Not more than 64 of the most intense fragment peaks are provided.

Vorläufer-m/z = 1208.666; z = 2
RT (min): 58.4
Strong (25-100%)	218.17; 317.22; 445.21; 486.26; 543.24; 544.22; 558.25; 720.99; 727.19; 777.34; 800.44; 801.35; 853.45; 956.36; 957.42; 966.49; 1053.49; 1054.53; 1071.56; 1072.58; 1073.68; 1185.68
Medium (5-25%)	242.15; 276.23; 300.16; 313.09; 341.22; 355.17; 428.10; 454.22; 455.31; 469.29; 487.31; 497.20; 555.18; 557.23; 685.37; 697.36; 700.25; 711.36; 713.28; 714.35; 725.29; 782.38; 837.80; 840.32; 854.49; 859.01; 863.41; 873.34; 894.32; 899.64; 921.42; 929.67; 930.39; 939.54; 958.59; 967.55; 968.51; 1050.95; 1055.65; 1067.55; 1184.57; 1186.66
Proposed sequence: AAREEGILGGISSGAAIYAALQVAK
Reliability: 0.99
Matched intensity: 21% | Bond coverage: 12 of 24 | Protein: Cysteine synthase (cysK, P37887) | Residues whose order the peaks leave open: A1-E4, G6-I7, G9-I11, S12-A16, A24-K25
Fragment annotation:
m/z 218.17: y2
m/z 300.16: y3-17
m/z 317.22: y3
m/z 428.10: b4
m/z 445.21: y4
m/z 557.23: b5
m/z 558.25: y5
m/z 700.25: y7
m/z 720.99: b16^2
m/z 727.19: b7
m/z 777.34: b17^2
m/z 840.32: b8
m/z 863.41: y8
m/z 1067.55: b11

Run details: The sample material stems from Bacillus subtilis subsp. subtilis NCIB 3610 = ATCC 6051 = DSM 10. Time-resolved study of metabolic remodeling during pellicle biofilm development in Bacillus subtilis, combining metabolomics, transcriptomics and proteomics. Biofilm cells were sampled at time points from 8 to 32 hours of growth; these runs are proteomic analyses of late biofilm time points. Recorded for this sample: strain: NCIB 3610; material: pellicle biofilm cells; time: 32 h. Digestion enzyme: trypsin. The technique used to fragment the peptides was HCD. The fragment scans are low resolution (about ±0.5 m/z).